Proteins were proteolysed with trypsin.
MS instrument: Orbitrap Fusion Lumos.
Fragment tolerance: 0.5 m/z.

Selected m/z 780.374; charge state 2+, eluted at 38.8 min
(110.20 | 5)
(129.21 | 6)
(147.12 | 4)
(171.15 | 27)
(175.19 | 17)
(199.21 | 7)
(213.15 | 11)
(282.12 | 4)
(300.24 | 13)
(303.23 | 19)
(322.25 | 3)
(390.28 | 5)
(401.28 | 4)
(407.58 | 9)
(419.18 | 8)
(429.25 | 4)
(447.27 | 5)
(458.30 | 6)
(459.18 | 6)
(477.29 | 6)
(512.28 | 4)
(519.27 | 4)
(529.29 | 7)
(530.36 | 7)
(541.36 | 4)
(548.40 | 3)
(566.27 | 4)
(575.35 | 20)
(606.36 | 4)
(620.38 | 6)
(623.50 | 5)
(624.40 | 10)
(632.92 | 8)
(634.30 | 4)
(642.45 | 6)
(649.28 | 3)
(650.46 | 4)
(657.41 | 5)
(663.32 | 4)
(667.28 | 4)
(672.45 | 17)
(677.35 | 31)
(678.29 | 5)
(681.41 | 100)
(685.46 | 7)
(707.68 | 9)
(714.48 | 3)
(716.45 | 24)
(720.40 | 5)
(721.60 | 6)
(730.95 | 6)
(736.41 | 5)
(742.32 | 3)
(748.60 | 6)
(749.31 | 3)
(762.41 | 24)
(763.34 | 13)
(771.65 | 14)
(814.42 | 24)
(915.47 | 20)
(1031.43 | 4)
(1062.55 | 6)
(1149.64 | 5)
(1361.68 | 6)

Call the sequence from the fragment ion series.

Precursor at m/z 780.374 and 2+, hence neutral mass 1558.733 Da.

Start at 19.018 (water plus a proton) and follow the y series from the C-terminus:
y1 175.19: +156.17 = R
y2 303.23: +128.04 = K/Q
y4 519.27: +216.04 = a mass that would fit D + T, or E + S
y5 620.38: +101.11 = T
y6 677.35: +56.97 = G
y7 814.42: +137.07 = H
y8 915.47: +101.05 = T
y9 1062.55: +147.08 = F
y10 1149.64: +87.09 = S
y12 1361.68: +212.04 = a mass that would fit D + P, or L/I + V
Subtract the last y ion from the whole peptide (MH+): 198.06 = a mass that would fit P + T, or V + V

Together the steps give (198.06 Da)(212.04 Da)SFTHGT(216.04 Da)(K/Q)R, with each open stretch written as its mass.

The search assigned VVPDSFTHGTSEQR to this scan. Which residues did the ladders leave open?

198.06: VV, 198.137 by calculation
212.04: PD, 212.080 by calculation
216.04: SE, 216.075 by calculation
Its calculated mass is 1558.738 Da, and the precursor gives 1558.733.

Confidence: firm, 99%
Fragment assignments: 175.19 is y1; 303.23 is y2; 519.27 is y4; 620.38 is y5; 677.35 is y6; 814.42 is y7; 407.58 is y7^2; 915.47 is y8; 458.30 is y8^2; 1062.55 is y9; 1149.64 is y10; 575.35 is y10^2; 632.92 is y11^2; 1361.68 is y12; 681.41 is y12^2; 730.95 is y13^2; 199.21 is b2; 672.45 is y12-18^2; 171.15 is a2; 771.65 is prec-18^2; 110.20 is imm. H; 678.29 is y6 13C